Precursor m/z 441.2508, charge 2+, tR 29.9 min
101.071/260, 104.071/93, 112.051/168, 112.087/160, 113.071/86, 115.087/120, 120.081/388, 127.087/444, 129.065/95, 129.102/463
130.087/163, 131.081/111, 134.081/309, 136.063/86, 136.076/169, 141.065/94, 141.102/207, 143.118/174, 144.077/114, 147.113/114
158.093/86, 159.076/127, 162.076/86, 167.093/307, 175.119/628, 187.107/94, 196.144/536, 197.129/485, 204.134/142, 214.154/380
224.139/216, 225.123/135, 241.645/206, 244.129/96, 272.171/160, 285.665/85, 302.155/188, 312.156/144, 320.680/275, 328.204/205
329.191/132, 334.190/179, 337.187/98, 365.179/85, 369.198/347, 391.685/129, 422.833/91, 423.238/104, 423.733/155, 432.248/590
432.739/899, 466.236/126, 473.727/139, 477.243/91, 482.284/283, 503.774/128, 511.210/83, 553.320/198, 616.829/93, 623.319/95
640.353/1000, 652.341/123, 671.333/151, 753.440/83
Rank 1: QLSALH[Carbamidomethyl]R [fairly confident, 90%]
Precursor error: -1.0 ppm; Species: Homo sapiens; Order taken from the database: none
Peak assignments: 101.071 -> a1, 112.087 -> immonium R-NH3, 131.081 -> internal SA-CO, 141.065 -> internal SA-H2O, 158.093 -> y1-NH3, 159.076 -> internal SA, 175.119 -> y1, 214.154 -> a2, 224.139 -> b2-H2O, 225.123 -> b2-NH3, 312.156 -> b3-NH3, 320.680 -> y5(2+), 369.198 -> y2, 432.248 -> p-H2O(2+), 432.739 -> p-NH3(2+), 482.284 -> y3, 553.320 -> y4, 623.319 -> y5-NH3, 640.353 -> y5, 753.440 -> y6

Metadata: Species of origin: Homo sapiens. Proteins were cut into peptides with trypsin. Spectra from Q Exactive HF, fragmentation method HCD.